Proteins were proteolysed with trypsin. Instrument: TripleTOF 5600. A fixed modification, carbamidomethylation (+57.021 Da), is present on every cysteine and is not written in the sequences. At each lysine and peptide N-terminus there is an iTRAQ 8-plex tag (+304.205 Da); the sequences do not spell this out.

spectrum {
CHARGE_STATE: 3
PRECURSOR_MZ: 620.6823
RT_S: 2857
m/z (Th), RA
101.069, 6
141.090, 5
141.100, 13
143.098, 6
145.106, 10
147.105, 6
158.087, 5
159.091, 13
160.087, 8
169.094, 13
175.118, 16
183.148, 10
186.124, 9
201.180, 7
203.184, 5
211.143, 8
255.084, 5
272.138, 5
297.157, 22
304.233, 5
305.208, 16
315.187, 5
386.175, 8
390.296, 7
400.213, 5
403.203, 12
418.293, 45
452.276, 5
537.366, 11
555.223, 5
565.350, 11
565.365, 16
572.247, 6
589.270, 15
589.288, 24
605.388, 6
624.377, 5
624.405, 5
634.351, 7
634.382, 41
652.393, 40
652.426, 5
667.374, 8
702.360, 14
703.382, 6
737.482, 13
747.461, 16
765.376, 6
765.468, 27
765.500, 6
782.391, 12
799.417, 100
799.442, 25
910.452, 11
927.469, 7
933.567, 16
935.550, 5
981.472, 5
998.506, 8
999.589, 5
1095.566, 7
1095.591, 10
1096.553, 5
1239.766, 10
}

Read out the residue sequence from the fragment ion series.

A neutral mass of 1859.025 Da follows from the precursor at m/z 620.6823 with charge 3+.

The y-ion series, read from the C-terminus, with a start of 19.018 (water plus a proton):
y1 175.118: +156.100 = R
y3 403.203: +228.085 = a mass that would fit M + P, or N + N
y4 589.288: +186.085 = W
y5 702.360: +113.072 = L/I
y6 799.417: +97.057 = P
y7 927.469: +128.052 = Q
y8 998.506: +71.037 = A
y9 1095.566: +97.060 = P
Subtracting the last y ion from MH+: 764.47 = residues not identified by this step

Reading the b ions from the N-terminus, with a proton (1.007) as the start:
b1 418.293: +417.286 = L/I with the terminal +304.21
b2 565.365: +147.072 = F
b3 652.393: +87.028 = S
b4 765.468: +113.075 = L/I
b6 933.567: +168.099 = a mass that would fit A + P

Partial sequence: LFSLPAQPLW<gap 228.085>R. Each L may be isoleucine.

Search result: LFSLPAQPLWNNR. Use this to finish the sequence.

228.085 = NN (calculated 228.086)
Peptide mass: 1859.036 Da (calculated).

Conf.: 0.99
Interpreted peaks:
  101.069 immonium Q
  159.091 immonium W
  175.118 y1
  183.148 int LP-28
  211.143 int LP
  272.138 y2-17
  305.208 tag ion
  386.175 y3-17
  390.296 a1
  400.213 y6^2+
  403.203 y3
  418.293 b1
  537.366 a2
  565.365 b2
  572.247 y4-17
  589.288 y4
  624.405 a3
  634.382 b3-18
  652.393 b3
  702.360 y5
  737.482 a4
  747.461 b4-18
  765.468 b4
  782.391 y6-17
  799.417 y6
  910.452 y7-17
  927.469 y7
  933.567 b6
  981.472 y8-17
  998.506 y8
  1095.566 y9